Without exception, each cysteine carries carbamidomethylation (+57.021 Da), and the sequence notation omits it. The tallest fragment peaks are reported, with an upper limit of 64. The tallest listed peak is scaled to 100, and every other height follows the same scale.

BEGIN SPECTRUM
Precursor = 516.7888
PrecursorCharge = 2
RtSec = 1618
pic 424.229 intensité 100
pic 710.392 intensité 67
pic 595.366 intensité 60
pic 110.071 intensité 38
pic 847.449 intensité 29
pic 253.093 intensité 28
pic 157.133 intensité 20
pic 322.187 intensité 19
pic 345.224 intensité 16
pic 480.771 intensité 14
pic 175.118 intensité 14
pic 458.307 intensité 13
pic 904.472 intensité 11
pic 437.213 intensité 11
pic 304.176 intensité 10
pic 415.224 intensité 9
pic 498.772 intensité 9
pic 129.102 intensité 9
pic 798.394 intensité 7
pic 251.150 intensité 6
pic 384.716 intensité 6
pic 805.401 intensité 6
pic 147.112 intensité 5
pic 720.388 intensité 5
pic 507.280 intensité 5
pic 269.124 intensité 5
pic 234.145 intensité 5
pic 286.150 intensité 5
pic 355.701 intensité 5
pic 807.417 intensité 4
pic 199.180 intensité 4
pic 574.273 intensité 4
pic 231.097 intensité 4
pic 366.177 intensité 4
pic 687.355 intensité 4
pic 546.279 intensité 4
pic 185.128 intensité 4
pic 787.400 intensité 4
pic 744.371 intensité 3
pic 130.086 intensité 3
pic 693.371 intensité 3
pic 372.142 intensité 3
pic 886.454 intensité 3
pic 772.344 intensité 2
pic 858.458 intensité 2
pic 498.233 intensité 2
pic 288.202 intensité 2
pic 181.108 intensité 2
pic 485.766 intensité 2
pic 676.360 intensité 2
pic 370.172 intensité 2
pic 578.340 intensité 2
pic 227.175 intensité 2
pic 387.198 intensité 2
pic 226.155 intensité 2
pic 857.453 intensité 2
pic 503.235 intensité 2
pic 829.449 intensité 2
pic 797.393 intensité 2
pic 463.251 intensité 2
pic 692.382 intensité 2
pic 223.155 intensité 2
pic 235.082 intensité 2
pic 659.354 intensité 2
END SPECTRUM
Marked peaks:
175.118	y1+ +R
288.202	y2+ +L
345.224	y3+ +G
458.307	y4+ +L
595.366	y5+ +H
710.392	y6+ +D
355.701	y6++
847.449	y7+ +H
424.229	y7++
480.771	y8++ +L
185.128	b2+ +AL
322.187	b3+ +H
437.213	b4+ +D
574.273	b5+ +H
687.355	b6+ +L
744.371	b7+ +G
857.453	b8+ +L
578.340	y5-NH3+
692.382	y6-H2O+
693.371	y6-NH3+
415.224	y7-H2O++
304.176	b3-H2O+
157.133	a2+
546.279	a5+
507.280	prec-H2O++
223.155	int(LH-CO)
251.150	int(LH)
253.093	int(HD)
366.177	int(LHD)
503.235	int(LHDH)
110.071	imm H
858.458	b8+ isotope
Best candidate: ALHDHLGLR selected as M+1
Posterior probability: 90%
Mods: none
Theoretical neutral mass: 1030.5672 Da
Bond coverage: 8 of 8

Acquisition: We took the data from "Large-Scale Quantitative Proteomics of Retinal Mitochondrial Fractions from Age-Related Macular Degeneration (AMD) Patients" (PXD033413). The sample was taken from Homo sapiens. The sample: material: retinal pigment epithelium, organelle-enriched fraction; clinical group: early AMD (Minnesota Grading System stage 2). Peptides were produced with trypsin as the protease. What were the spectra measured on? Orbitrap Fusion Lumos.